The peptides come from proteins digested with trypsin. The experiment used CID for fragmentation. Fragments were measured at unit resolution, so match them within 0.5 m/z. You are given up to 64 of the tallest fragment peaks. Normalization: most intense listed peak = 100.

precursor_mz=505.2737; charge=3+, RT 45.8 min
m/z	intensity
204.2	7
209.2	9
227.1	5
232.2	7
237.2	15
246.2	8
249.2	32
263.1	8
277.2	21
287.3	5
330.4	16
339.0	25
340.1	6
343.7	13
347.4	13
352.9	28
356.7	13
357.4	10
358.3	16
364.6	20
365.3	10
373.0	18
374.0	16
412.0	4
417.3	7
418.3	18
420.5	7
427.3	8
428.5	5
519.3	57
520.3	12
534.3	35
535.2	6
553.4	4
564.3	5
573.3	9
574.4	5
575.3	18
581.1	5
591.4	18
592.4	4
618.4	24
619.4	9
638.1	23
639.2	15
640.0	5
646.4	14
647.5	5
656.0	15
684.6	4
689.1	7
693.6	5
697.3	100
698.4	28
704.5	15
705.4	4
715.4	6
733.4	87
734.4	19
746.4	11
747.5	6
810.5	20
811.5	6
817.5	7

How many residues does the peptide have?
13 residues.

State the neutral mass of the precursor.
Take the m/z, subtract 1.00728, multiply what remains by 3, and you get 1512.799 Da.

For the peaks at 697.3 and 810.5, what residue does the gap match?
The gap equals 113.2 and corresponds to leucine or isoleucine (L/I), which has a residue mass of 113.1.

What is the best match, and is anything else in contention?
HVKPELIYSNEGK
Certainty: 99%

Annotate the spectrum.
204.2 = y2, 209.2 = a2, 237.2 = b2, 352.9 = b6²⁺, 534.3 = y5, 535.2 = y5 13C, 573.3 = b5-H2O, 575.3 = y10²⁺, 591.4 = b5 or b10²⁺, 656.0 = b11²⁺, 684.6 = b12²⁺, 689.1 = y12²⁺, 697.3 = y6, 698.4 = y6 13C, 704.5 = b6, 705.4 = b6 13C, 810.5 = y7, 811.5 = y7 13C, 817.5 = b7

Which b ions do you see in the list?
b2, b6, b7, b11 and b12.

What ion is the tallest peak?
Ion: y6. m/z: 697.3. Corresponds to the last 6 residues (YSNEGK), charge 1+.

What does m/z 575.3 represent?
The m/z 575.3 peak is y10²⁺, meaning the last 10 residues (PELIYSNEGK), charge 2+.

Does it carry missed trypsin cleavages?
No missed cleavages.